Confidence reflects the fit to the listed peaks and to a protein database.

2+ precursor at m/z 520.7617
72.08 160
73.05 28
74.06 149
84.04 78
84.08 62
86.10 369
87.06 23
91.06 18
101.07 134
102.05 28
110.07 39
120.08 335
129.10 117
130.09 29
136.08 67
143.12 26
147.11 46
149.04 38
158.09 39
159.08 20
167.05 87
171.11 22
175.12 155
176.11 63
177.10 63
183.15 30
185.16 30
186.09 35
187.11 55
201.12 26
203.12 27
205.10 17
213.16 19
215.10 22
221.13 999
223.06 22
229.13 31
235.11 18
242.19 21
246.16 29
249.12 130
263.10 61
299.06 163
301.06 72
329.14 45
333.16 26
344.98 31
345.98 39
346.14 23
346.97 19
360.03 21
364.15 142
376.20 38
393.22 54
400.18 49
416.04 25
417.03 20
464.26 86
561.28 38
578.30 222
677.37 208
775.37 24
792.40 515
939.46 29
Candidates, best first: {"TFDVNAFAR": "99%"}
Mods: none; Chemical formula: C47H69N13O14; Mass error: +0.1 ppm; Explained intensity: 66%; Protein match: Uncharacterized protein (PTTT1_LOCUS34658, A0A8J9X5K6); Order not shown by the fragments: none
Labelled peaks:
m/z 72.08: imm. V
m/z 74.06: a1+
m/z 87.06: imm. N
m/z 120.08: imm. F
m/z 158.09: y1-NH3+
m/z 175.12: y1+
m/z 186.09: internal-NA
m/z 187.11: internal-DV-CO
m/z 215.10: internal-DV
m/z 221.13: a2+
m/z 229.13: y2-NH3+
m/z 235.11: internal-FD-CO
m/z 246.16: y2+
m/z 249.12: b2+
m/z 263.10: internal-FD
m/z 329.14: internal-DVN
m/z 333.16: internal-NAF
m/z 346.14: b3-H2O+
m/z 364.15: b3+
m/z 376.20: y3-NH3+
m/z 393.22: y3+
m/z 400.18: internal-DVNA
m/z 464.26: y4+
m/z 561.28: y5-NH3+
m/z 578.30: y5+
m/z 677.37: y6+
m/z 775.37: y7-NH3+
m/z 792.40: y7+
m/z 939.46: y8+

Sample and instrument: Sample source (organism): Phaeodactylum tricornutum. Digestion of the proteins employed trypsin. The mass spectrometer used for acquisition was Q Exactive Plus.